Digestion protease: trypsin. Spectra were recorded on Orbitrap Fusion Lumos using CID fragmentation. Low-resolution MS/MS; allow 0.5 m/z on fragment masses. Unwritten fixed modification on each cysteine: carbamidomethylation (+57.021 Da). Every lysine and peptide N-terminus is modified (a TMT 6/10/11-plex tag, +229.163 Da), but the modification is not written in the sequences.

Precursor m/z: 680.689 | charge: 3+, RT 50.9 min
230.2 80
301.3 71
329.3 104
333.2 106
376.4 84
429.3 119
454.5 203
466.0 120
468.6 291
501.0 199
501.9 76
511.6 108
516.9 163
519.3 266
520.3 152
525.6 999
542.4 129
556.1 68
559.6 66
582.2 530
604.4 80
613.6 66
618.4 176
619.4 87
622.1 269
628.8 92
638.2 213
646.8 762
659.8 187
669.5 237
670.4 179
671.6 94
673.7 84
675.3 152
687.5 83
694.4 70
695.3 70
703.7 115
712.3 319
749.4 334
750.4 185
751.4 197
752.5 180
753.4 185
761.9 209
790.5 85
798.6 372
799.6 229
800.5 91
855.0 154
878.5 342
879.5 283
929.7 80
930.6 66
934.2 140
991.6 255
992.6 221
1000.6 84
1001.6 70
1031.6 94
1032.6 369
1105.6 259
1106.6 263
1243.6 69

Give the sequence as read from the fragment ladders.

With a charge of 3+, the precursor at m/z 680.689 amounts to 2039.045 Da as a neutral molecule.

Take water plus a proton (19.018) as the start and read the y series from the C-terminus:
y 333.2: +314.2 = maybe Q + W; order not shown
y 519.3: +186.1 = maybe W, or A + D, or E + G, or S + V; order not shown
y 618.4: +99.1 = V
y 749.4: +131.0 = M
y 878.5: +129.1 = E
y 991.6: +113.1 = L/I
y 1105.6: +114.0 = N
Gap from the last y ion to MH+: 934.5 = a gap, left open

b ions in order from the N-terminus, measured from a proton (1.007):
b1 301.3: +300.3 = A with the terminal +229.16
b2 429.3: +128.0 = Q
b3 542.4: +113.1 = L/I
b5 798.6: +256.2 = maybe Q + Q

Joining the ladders at b 798.6 and y 1105.6: 136.9 = H

These singly charged ions give only part of the sequence: AQL[gap 256.2]HNLEMV[gap 186.1][gap 314.2]. L = Leu or Ile.

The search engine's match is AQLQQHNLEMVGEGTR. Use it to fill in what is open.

256.2 = QQ (calculated 256.117)
186.1 = GE (calculated 186.064)
314.2 = GTR (calculated 314.170)
The whole peptide comes to 2039.042 Da, against 2039.045 measured.

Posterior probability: 99%
Fragment ions: 333.2 = y3, 519.3 = y5, 618.4 = y6, 749.4 = y7, 878.5 = y8, 991.6 = y9, 1105.6 = y10, 622.1 = y11++, 301.3 = b1, 429.3 = b2, 542.4 = b3, 798.6 = b5, 468.6 = b6++, 525.6 = b7++, 582.2 = b8++, 646.8 = b9++, 712.3 = b10++, 1031.6 = b7-H2O, 1032.6 = b7-NH3, 619.4 = y6 M+1, 750.4 = y7 M+1, 799.6 = b5 M+1